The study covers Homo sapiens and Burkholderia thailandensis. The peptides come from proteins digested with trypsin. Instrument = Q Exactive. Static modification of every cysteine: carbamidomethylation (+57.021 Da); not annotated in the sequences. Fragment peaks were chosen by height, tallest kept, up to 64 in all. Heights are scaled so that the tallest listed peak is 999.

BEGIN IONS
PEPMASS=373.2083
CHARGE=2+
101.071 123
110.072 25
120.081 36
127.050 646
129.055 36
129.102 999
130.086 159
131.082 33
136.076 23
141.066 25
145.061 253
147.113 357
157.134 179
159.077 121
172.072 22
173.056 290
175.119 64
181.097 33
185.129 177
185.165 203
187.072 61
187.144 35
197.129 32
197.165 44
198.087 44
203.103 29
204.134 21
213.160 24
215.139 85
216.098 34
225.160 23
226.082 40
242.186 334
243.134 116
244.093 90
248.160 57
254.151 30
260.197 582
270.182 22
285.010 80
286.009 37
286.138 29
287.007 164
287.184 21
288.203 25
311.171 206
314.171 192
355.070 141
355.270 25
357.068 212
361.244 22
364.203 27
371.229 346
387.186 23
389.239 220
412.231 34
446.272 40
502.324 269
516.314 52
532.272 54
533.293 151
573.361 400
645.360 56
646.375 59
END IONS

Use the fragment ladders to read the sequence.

Converting the precursor at m/z 373.2083 (2+) to neutral mass gives 744.402 Da.

With water plus a proton (19.018) as the starting point, the y ladder from the C-terminus reads:
y1 147.113: +128.095 = K
y2 260.197: +113.084 = L/I
y3 389.239: +129.042 = E
y4 502.324: +113.085 = L/I
y5 573.361: +71.037 = A
Step from the final y ion to the whole peptide (MH+): 172.05 = a gap that could be D + G

The b series goes from the N-terminus, and its starting value is a proton (1.007):
b2 173.056: +172.049 = a gap that could be D + G
b3 244.093: +71.037 = A

Putting the steps together: <172.049>ALELK. This is not a full sequence. Read L as L or I.

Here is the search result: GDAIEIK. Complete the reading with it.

GD weighs 172.048, for the gap of 172.049.
Whole peptide: calculated 744.402 Da, measured 744.402.

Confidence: confident
Marked peaks: 147.11 [y1+] | 260.20 [y2+] | 389.24 [y3+] | 502.32 [y4+] | 573.36 [y5+] | 287.18 [y5++] | 173.06 [b2+] | 244.09 [b3+] | 129.10 [y1-H2O+] | 130.09 [y1-NH3+] | 242.19 [y2-H2O+] | 371.23 [y3-H2O+] | 226.08 [b3-H2O+] | 145.06 [a2+] | 216.10 [a3+] | 364.20 [precursor-H2O++] | 314.17 [int. AIE]